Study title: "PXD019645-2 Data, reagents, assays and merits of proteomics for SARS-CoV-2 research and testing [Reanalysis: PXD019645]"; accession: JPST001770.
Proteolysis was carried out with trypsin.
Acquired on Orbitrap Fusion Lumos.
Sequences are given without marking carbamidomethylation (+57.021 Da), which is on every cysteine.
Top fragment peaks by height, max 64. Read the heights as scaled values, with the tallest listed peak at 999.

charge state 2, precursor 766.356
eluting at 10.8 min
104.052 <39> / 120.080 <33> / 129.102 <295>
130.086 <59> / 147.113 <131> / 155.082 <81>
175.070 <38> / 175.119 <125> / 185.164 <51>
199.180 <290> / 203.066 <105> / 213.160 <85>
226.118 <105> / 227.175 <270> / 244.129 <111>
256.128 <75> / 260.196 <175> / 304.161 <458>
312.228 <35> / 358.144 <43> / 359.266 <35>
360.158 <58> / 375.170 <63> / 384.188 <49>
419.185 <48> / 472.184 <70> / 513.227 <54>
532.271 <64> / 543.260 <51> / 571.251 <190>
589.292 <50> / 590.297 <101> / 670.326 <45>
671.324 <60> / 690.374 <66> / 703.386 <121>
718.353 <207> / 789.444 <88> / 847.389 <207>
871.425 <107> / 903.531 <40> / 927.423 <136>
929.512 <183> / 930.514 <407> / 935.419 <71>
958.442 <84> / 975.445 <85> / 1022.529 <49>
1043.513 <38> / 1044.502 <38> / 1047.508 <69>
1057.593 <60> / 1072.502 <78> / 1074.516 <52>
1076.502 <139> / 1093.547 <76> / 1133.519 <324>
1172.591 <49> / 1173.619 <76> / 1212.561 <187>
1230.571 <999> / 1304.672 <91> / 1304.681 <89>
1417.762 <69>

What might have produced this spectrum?
#1 SDVPGTQEWLDER (prob. 0.99)

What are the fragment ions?
175.119 is y1 | 304.161 is y2 | 419.185 is y3 | 532.271 is y4 | 718.353 is y5 | 847.389 is y6 | 975.445 is y7 | 1076.502 is y8 | 1133.519 is y9 | 1230.571 is y10 | 203.066 is b2 | 1212.561 is y10-H2O | 175.070 is a2 | 256.128 is int PGT | 384.188 is int PGTQ | 513.227 is int PGTQE

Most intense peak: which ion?
For m/z 1230.571, the assignment is y10: the last 10 residues (PGTQEWLDER), charge 1+.

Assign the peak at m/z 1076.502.
Ion: y8. m/z: 1076.502. Corresponds to the last 8 residues (TQEWLDER), charge 1+.